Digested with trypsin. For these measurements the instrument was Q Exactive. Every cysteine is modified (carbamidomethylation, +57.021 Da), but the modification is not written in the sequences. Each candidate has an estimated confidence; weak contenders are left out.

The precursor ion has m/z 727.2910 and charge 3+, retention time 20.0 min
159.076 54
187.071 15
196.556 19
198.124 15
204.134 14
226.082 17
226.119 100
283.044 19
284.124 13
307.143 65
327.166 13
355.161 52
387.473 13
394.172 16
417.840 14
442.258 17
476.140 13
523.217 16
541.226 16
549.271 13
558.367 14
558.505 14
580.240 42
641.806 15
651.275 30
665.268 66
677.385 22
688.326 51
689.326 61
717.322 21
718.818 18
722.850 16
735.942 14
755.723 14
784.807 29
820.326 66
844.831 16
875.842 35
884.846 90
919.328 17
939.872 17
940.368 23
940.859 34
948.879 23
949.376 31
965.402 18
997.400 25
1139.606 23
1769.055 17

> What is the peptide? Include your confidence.
DAPQEADGCRDDQAAGSECK
Match probability: 99%
Alternative assignments: none found

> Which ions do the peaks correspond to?
y2 at 307.143 | y4 at 523.217 | y5 at 580.240 | y6 at 651.275 | y9 at 965.402 | y14^2+ at 784.807 | y15^2+ at 820.326 | y16^2+ at 884.846 | y17^2+ at 948.879 | y18^2+ at 997.400 | y18^3+ at 665.268 | b2 at 187.071 | b3 at 284.124 | b5 at 541.226 | y16-H2O^2+ at 875.842 | y17-H2O^2+ at 939.872 | y17-NH3^2+ at 940.368 | b4-H2O at 394.172 | a2 at 159.076 | int PQ-CO at 198.124 | int PQ at 226.119 | int PQE at 355.161 | y17^2+ iso1 at 949.376